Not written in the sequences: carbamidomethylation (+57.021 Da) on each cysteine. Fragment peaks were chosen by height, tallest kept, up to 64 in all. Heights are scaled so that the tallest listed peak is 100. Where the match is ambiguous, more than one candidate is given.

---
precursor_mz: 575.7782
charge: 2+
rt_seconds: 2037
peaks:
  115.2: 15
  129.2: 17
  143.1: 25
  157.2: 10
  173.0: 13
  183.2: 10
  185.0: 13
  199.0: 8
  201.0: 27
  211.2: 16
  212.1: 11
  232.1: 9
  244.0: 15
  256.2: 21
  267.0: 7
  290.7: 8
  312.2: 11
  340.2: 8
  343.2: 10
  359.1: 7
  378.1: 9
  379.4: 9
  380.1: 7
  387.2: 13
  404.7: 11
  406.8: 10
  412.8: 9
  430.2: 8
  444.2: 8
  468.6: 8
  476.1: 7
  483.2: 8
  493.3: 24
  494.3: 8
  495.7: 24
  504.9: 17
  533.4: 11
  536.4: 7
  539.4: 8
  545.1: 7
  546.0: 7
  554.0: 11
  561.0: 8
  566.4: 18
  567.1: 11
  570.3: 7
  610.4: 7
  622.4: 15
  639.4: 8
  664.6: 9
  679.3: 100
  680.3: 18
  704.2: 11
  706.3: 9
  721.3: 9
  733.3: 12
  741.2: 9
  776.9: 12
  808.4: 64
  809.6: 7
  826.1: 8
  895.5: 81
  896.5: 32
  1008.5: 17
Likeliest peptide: AALSEGENFGR
Assignment confidence: 99%
Also possible: none
Modified residues: none
Formula: C48H75N15O18
Calculated monoisotopic mass: 1149.5415 Da
Cleavages seen: 7 of 10
Source protein: Arginine--tRNA ligase (argS, A9W7L3)
Protein positions: 105-115
Order not shown by the fragments: N8-F9, G10-R11
Peak assignments:
| m/z | ion |
|---|---|
| 232.1 | y2 |
| 493.3 | y4 |
| 622.4 | y5 |
| 679.3 | y6 |
| 340.2 | y6^2 |
| 808.4 | y7 |
| 404.7 | y7^2 |
| 895.5 | y8 |
| 1008.5 | y9 |
| 504.9 | y9^2 |
| 143.1 | b2 |
| 256.2 | b3 |
| 343.2 | b4 |
| 157.2 | y1-H2O |
| 476.1 | y4-NH3 |
| 115.2 | a2 |
| 567.1 | parent-H2O^2 |
| 494.3 | y4 isotope |
| 680.3 | y6 isotope |
| 809.6 | y7 isotope |
| 896.5 | y8 isotope |

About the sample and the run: The origin of the sample is Methylorubrum extorquens PA1. Sample details: strain: PA1; material: bacterial cells; setting: in planta (Arabidopsis thaliana phyllosphere). The proteins had been digested by trypsin. Spectra were recorded on Orbitrap Fusion using HCD fragmentation. MS2 resolution: low (0.5 m/z tolerance).